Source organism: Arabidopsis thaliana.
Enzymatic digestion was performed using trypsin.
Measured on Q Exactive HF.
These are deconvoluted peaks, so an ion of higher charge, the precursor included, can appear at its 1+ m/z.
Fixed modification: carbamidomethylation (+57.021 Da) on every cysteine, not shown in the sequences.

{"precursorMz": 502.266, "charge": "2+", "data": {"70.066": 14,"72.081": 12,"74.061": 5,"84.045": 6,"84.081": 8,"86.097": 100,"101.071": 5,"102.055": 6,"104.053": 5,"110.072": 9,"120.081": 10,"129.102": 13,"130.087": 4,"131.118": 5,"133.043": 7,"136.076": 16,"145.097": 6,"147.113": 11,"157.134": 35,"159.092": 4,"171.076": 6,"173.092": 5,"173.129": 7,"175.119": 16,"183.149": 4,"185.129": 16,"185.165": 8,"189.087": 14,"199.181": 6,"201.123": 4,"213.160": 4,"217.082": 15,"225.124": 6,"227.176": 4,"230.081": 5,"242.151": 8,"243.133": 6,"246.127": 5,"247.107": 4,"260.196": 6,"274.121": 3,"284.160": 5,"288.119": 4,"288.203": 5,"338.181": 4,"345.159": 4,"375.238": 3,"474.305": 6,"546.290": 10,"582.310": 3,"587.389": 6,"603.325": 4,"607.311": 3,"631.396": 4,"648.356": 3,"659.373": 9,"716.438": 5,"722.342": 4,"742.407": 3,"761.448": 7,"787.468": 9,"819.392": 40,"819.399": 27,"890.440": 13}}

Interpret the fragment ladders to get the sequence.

From precursor m/z 502.266 and charge 2+, the neutral mass comes to 1002.517 Da.

For the y series, read from the C-terminus and start from water plus a proton (19.018):
y1 175.119: +156.101 = R
y2 288.203: +113.084 = L/I
y4 546.290: +258.087 = perhaps E + E
y5 659.373: +113.083 = L/I
y6 819.399: +160.026 = C(+57.02)
y7 890.440: +71.041 = A
From the final y ion to the whole peptide (MH+): 113.08 = L/I

Here is the b series, read from the N-terminus and starting from a proton (1.007):
b2 185.129: +184.122 = a mass that would fit A + L/I
b3 345.159: +160.030 = C(+57.02)

So far the sequence reads LACL<gap 258.087>LR, with masses in place of the unread parts. Each L may be isoleucine.

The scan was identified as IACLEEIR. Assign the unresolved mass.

Gap 258.087 -> EE (258.085)
Calculated mass 1002.517 Da; observed 1002.517 Da.

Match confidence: 99%
Ion assignments: [(84.05, "E-H2O immonium"), (86.10, "L/I immonium"), (102.06, "E immonium"), (133.04, "C(cam) immonium"), (157.13, "a2"), (175.12, "y1"), (185.13, "b2"), (288.20, "y2"), (345.16, "b3"), (546.29, "y4"), (659.37, "y5"), (819.40, "y6"), (890.44, "y7")]